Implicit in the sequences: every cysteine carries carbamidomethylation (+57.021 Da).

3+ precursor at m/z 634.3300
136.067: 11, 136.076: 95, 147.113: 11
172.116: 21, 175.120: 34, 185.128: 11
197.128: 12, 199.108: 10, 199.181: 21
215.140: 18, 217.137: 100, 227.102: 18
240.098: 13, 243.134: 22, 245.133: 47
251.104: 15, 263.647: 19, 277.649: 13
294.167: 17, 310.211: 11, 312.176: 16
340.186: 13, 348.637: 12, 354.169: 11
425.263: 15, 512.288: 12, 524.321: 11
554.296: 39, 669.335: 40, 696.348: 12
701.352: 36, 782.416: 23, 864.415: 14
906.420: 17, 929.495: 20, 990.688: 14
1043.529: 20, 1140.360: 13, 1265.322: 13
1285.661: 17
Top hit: MLIEQLENFLDEIHR selected as M+1 [90%]
Elemental formula: C84H134N22O26S
Calculated mass: 1898.9560 Da
Precursor neutral mass: 1899.968 Da (M+1 peak)
Stretches of unproven order: M1-L2, I3-Q5, L6-E7, D11-E12
Identified fragments:
217.137 → a2
245.133 → b2
669.335 → y5
175.120 → y1
782.416 → y6
243.134 → int. IE
1043.529 → y8
929.495 → y7
215.140 → int. IE-CO
1285.661 → y10
294.167 → y2-H2O
312.176 → y2
425.263 → y3

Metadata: The biological source of the sample is Homo sapiens. Sample conditions: material: colon mucosa biopsy (sigmoid); clinical group: healthy control; method: nanoLC C18, Q Exactive Plus, positive DDA, label-free. Protein cleavage by trypsin. MS/MS fragmentation: HCD.